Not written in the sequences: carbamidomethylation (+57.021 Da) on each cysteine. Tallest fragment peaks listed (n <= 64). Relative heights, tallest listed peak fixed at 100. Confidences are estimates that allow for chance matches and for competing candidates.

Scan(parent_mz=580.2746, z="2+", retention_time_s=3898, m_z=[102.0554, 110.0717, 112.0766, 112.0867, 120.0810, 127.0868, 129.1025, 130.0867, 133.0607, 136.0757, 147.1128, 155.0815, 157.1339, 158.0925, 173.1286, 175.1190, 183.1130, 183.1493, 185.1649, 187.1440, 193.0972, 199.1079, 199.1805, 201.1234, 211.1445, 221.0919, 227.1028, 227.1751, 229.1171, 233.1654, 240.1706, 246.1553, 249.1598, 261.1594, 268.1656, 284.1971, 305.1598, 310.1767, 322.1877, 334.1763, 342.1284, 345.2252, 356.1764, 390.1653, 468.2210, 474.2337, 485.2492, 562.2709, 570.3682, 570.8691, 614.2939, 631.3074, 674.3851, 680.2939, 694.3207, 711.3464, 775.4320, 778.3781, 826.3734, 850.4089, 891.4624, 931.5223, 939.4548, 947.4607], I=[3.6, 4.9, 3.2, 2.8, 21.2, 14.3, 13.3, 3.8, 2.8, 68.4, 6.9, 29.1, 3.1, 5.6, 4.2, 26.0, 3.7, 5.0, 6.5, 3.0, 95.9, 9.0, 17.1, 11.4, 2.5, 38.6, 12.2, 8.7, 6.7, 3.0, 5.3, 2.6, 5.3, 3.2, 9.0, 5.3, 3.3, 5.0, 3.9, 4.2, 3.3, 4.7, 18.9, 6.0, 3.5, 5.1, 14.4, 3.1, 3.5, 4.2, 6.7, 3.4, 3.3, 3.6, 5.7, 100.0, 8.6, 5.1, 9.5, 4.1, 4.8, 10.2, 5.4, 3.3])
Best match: GYLDPEYFR [99%]
Elemental formula: C55H74N12O16; Error: +0.1 ppm; Intensity explained: 67%; Bond coverage: 7 of 8; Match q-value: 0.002; Neutral mass: 1158.535 Da
Labelled peaks:
mz,ion
711.3464,y_5
193.0972,a_2
136.0757,immonium Y
221.0919,b_2
175.1190,y_1
120.0810,immonium F
356.1764,y_5^2
485.2492,y_3
227.1028,int(PE)
201.1234,int(LD-CO)
826.3734,y_6
199.1079,int(PE-CO)
229.1171,int(LD)
614.2939,y_4
390.1653,int(PEY)
694.3207,y_5-NH3
158.0925,y_1-NH3
939.4548,y_7
334.1763,b_3
322.1877,y_2
102.0554,immonium E
468.2210,y_3-NH3
342.1284,int(DPE)
305.1598,y_2-NH3
112.0867,immonium R-NH3

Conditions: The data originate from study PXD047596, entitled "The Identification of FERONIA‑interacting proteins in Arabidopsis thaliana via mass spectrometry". The biological material was derived from Arabidopsis thaliana. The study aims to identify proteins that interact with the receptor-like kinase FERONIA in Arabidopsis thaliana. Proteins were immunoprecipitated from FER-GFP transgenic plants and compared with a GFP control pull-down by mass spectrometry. For digestion, trypsin was used. Spectra were recorded on Q Exactive HF-X using HCD fragmentation.